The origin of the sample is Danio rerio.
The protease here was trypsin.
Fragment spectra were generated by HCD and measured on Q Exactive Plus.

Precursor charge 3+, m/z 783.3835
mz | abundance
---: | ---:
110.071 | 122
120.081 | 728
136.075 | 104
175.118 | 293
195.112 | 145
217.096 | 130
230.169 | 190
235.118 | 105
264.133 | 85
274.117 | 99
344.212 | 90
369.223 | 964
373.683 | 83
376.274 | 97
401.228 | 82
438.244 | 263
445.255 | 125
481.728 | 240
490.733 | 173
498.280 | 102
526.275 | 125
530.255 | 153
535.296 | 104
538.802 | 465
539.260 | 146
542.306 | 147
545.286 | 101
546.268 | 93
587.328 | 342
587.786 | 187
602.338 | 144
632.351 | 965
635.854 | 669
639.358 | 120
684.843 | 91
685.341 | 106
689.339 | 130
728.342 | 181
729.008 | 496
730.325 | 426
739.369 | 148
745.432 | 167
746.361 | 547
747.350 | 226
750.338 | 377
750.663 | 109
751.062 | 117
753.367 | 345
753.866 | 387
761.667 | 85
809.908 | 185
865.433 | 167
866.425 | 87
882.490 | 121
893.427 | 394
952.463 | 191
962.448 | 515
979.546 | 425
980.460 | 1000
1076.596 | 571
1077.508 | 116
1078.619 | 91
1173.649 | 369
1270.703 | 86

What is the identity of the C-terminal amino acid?
R, that is, arginine.

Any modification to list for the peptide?
Yes, record a TMT 6/10/11-plex tag on the N-terminus and phosphorylation on S17.

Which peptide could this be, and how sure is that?
[TMT6plex]-NSNSGGFSPPPPHIPPS[Phospho]PPR - high, 99%

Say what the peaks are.
980.460 is b8, 632.351 is y6-H3PO4, 369.223 is y3, 120.081 is Imm-F, 635.854 is y12-H3PO4 2+, 1076.596 is y10-H3PO4, 746.361 is b6, 962.448 is b8-H2O, 538.802 is y10-H3PO4 2+, 730.325 is y6, 979.546 is y9-H3PO4, 893.427 is b7, 753.866 is b13 2+ isotope, 1173.649 is y11-H3PO4, 753.367 is b13 2+, 587.328 is y11-H3PO4 2+, 175.118 is y1, 438.244 is y4-H3PO4, 481.728 is y8-H2O 2+, 952.463 is a8, 230.169 is intact tag, 587.786 is y10 2+, 809.908 is b14 2+, 728.342 is b6-H2O, 490.733 is y8 2+, 865.433 is a7, 745.432 is y7-H3PO4, 530.255 is y9-H2O 2+, 542.306 is internal-PPPHI, 539.260 is y9 2+, 195.112 is internal-PP, 689.339 is b5, 526.275 is internal-PPPPH, 445.255 is internal-PPHI, 110.071 is Imm-H, 882.490 is y8-H3PO4, 639.358 is internal-PPPPHI, 1077.508 is b9, 685.341 is y12 2+ isotope, 235.118 is internal-PH, 535.296 is y5-H3PO4, 545.286 is b3, 684.843 is y12 2+, 344.212 is b1, 1270.703 is y12-H3PO4

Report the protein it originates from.
Phosphatase and actin regulator 4 (phactr4a, A0AB13A991), residues 702 to 721.

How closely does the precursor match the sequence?
m/z calculated: 783.3844. Resulting error: -1.1 ppm.

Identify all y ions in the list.
y1, y3, y6, y8, y9, y10 and y12.